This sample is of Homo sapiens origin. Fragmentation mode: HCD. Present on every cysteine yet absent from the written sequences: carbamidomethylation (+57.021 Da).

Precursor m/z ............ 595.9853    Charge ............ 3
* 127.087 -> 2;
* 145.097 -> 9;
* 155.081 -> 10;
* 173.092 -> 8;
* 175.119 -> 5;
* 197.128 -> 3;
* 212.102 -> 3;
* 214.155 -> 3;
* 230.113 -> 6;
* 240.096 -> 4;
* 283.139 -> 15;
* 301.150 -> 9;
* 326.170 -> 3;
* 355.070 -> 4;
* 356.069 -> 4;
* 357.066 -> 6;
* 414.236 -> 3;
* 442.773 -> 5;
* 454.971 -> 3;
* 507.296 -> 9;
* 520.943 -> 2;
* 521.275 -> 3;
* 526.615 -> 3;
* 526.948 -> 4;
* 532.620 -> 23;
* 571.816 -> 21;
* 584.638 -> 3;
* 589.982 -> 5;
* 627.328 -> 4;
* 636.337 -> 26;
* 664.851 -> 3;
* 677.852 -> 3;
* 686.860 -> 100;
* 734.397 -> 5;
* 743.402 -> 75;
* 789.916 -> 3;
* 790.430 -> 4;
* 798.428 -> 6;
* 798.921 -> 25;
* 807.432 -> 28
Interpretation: ATQLTEEEQIRIAQR
Reliability: 0.99
Modifications: none
Chemical formula: C74H128N24O27
Theoretical neutral mass: 1784.9381 Da
Mass error: -2.2 ppm
Intensity explained: 83%
Cleavages seen: 8 of 14
From protein: RING finger protein 11 (RNF11, Q9Y3C5)
Position in protein: 59-73
Taxon: Homo sapiens
Residues whose order the peaks leave open: A1-T2, Q9-Q14
Matched peaks: 145.097 (a2), 155.081 (b2-H2O), 173.092 (b2), 175.119 (y1), 212.102 (int(TQ-H2O)), 230.113 (int(TQ)), 283.139 (b3-H2O), 301.150 (b3), 414.236 (b4), 442.773 (y7++), 507.296 (y8++), 571.816 (y9++), 589.982 (prec-H2O+++), 627.328 (y10-H2O++), 636.337 (y10++), 677.852 (y11-H2O++), 686.860 (y11++), 734.397 (y12-H2O++), 743.402 (y12++), 798.428 (y13-H2O++), 798.921 (y13-NH3++), 807.432 (y13++)